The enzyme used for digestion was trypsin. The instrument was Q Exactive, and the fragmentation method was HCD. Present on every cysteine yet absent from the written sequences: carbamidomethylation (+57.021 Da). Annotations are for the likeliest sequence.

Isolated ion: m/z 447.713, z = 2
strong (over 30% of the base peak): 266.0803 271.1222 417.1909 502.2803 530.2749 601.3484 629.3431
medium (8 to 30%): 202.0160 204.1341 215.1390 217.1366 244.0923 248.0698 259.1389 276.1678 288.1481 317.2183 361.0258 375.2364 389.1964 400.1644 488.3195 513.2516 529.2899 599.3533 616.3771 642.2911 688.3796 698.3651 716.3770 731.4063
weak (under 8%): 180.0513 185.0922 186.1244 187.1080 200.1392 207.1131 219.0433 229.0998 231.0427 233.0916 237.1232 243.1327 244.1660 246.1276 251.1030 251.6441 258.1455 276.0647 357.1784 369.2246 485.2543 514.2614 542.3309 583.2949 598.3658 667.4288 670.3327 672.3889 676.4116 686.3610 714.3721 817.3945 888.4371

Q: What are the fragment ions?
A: 266.08 (y(2)), 288.15 (b(2)), 417.19 (b(3)), 530.27 (b(4)), 629.34 (b(5)), 716.38 (b(6)), 248.07 (y(2)-H2O), 271.12 (b(2)-NH3), 400.16 (b(3)-NH3), 513.25 (b(4)-NH3), 698.37 (b(6)-H2O), 389.20 (a(3)), 502.28 (a(4)), 601.35 (a(5)), 688.38 (a(6)), 187.11 (int VS), 215.14 (int EI-CO), 243.13 (int EI)

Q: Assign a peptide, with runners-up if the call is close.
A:
1. MREIVSC [high, 95%]

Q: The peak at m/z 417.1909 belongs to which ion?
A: The ion b(3) accounts for m/z 417.1909: the first 3 residues (MRE), charge 1+.